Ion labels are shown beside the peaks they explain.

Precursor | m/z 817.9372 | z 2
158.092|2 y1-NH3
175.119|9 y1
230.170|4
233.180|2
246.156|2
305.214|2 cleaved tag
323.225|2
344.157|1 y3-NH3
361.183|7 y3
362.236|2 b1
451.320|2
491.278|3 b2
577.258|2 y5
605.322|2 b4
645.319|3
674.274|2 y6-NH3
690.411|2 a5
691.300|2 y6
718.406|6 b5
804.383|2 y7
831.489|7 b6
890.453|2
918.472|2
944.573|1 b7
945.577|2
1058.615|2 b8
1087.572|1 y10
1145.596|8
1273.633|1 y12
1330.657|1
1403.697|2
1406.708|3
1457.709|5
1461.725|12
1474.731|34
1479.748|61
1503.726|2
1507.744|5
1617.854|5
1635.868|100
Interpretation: (tmtpro)-GEGGILINSEGER
Certainty: high, 99%
Mass error: +0.1 ppm | Explained intensity: 18% | Cleavages seen: 10 of 12 | From protein: Succinate dehydrogenase [ubiquinone] flavoprotein subunit, mitochondrial (LOC103055336, A0A9F2RA87) | Protein positions: 88-100 | Neutral mass: 1633.860 Da | Order not fixed by the main ion series: S9-E10, G11-E12

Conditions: Biological source: Python bivittatus. Digested with trypsin. Source instrument: Q Exactive HF-X. Fragments with a clear isotope pattern were recalculated as singly charged ions.